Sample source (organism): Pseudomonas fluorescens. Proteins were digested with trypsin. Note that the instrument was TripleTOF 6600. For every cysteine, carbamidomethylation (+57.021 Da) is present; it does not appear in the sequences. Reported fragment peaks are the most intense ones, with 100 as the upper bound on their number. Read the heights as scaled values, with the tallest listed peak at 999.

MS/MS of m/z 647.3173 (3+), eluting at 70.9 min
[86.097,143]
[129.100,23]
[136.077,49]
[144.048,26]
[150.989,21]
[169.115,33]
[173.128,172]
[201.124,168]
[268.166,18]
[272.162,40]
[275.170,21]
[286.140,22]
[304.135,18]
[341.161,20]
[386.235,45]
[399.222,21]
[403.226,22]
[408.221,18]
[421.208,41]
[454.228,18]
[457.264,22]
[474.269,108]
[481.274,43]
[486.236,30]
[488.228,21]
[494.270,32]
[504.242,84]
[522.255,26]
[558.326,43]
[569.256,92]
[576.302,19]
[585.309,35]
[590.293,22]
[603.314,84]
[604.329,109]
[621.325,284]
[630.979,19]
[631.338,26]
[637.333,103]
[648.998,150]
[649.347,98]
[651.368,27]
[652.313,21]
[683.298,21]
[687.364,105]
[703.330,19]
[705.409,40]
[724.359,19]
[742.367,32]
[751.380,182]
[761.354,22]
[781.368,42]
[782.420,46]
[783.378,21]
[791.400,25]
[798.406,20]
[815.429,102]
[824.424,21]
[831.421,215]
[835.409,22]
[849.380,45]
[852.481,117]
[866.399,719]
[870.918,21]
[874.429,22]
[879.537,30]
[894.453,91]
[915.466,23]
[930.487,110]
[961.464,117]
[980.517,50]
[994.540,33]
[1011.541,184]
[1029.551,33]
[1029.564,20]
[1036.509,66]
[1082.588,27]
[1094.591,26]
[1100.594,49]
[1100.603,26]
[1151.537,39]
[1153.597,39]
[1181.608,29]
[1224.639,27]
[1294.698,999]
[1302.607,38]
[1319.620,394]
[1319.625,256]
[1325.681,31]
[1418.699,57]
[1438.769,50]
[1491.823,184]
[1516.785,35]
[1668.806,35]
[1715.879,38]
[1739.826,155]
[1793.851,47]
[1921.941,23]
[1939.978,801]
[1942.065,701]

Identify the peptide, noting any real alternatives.
1. SIASYVPADGIDNYAQGAK - 99%

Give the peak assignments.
[(86.097, "Imm-L/I"), (136.077, "Imm-Y"), (173.128, "a2"), (201.124, "b2"), (268.166, "int(VPA)"), (272.162, "b3"), (275.170, "y3"), (286.140, "int(DGI)"), (403.226, "y4"), (421.208, "int(ASYV)"), (454.228, "int(PADGI)"), (474.269, "y5"), (504.242, "b5-H2O"), (522.255, "b5"), (569.256, "int(PADGID)"), (603.314, "b6-H2O"), (621.325, "b6"), (637.333, "y6"), (751.380, "y7"), (849.380, "y8-NH3"), (866.399, "y8"), (961.464, "b10"), (1036.509, "y10"), (1151.537, "y11"), (1302.607, "y13-NH3"), (1319.625, "y13"), (1418.699, "y14"), (1668.806, "y16"), (1739.826, "y17"), (1793.851, "b18")]

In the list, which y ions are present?
y3, y4, y5, y6, y7, y8, y10, y11, y13, y14, y16 and y17.

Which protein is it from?
Ketoacyl-ACP synthase III (U0037_22320, A0ACD4XP09), residues 6 to 24 (shared; other genes: 7).